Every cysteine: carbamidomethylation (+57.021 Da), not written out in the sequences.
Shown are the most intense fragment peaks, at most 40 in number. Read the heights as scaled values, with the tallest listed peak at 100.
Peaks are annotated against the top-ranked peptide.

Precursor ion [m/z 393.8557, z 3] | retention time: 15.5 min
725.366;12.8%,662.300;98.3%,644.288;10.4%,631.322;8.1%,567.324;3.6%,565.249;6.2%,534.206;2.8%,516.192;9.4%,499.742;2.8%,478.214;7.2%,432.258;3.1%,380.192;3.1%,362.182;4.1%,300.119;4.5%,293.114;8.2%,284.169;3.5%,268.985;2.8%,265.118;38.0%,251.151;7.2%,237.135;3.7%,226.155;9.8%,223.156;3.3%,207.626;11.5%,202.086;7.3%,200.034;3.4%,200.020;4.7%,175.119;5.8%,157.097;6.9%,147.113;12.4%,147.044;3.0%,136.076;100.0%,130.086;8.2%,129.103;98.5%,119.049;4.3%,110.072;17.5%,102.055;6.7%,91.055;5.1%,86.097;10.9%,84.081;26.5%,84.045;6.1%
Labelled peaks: 147.113 [y(1) +K], 478.214 [y(4) +DSE], 565.249 [y(5) +S], 662.300 [y(6) +P], 293.114 [b(2) +YE], 129.103 [y(1)-H2O], 130.086 [y(1)-NH3], 644.288 [y(6)-H2O], 499.742 [y(9)-H2O 2+], 265.118 [a(2)], 226.155 [int PK], 300.119 [int PSD], 516.192 [int PSDSE], 84.045 [imm(E-H2O)], 84.081 [imm(K-NH3)], 102.055 [imm(E)], 136.076 [imm(Y)]
Proposed peptides:
* YEPKPSDSEK | secure, 99%
Intensity explained: 77%
Cleavages seen: 5 of 9
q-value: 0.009
Order not shown by the fragments: Y1-E2, P3-K4, D7-E9

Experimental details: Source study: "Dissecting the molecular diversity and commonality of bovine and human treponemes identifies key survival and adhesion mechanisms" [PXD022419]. Experimental condition: organism: Treponema phagedenis; material: cell pellet. Cleavage enzyme: trypsin. The instrument in this experiment was Q Exactive.